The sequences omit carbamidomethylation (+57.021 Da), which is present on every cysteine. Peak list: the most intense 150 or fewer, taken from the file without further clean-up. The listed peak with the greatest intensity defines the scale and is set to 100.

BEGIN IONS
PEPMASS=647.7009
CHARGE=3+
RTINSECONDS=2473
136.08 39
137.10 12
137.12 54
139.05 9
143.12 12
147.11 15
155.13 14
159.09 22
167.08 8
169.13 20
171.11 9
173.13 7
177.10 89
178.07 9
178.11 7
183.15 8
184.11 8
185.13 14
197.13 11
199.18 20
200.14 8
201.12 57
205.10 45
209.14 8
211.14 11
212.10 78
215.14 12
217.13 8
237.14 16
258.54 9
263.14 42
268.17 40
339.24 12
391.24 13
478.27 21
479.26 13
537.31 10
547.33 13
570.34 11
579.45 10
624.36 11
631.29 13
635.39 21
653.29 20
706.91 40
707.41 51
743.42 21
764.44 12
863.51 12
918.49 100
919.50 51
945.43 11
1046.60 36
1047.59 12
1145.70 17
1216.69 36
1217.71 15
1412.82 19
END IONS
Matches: {"GFLPNPVAVKPLTESPFK": "90%"}
Calculated monoisotopic mass: 1940.0771 Da; Error: +1.9 ppm; Share of listed intensity explained: 44%; Taxon: Homo sapiens
Interpreted peaks:
918.49	y8
177.10	a2
707.41	y13^2+i
919.50	y8+i
205.10	b2
268.17	internal PVA
706.91	y13^2
1216.69	y11
1046.60	y9
478.27	y4
1412.82	y13
147.11	y1
391.24	y3
479.26	internal PNPVA
339.24	internal KPL
178.11	a2+i

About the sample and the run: Organism(s): Homo sapiens. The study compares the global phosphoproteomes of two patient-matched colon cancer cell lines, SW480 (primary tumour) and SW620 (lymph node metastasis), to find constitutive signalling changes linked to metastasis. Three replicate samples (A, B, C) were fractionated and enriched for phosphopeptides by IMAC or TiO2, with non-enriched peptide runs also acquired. Fragment ions were generated by HCD.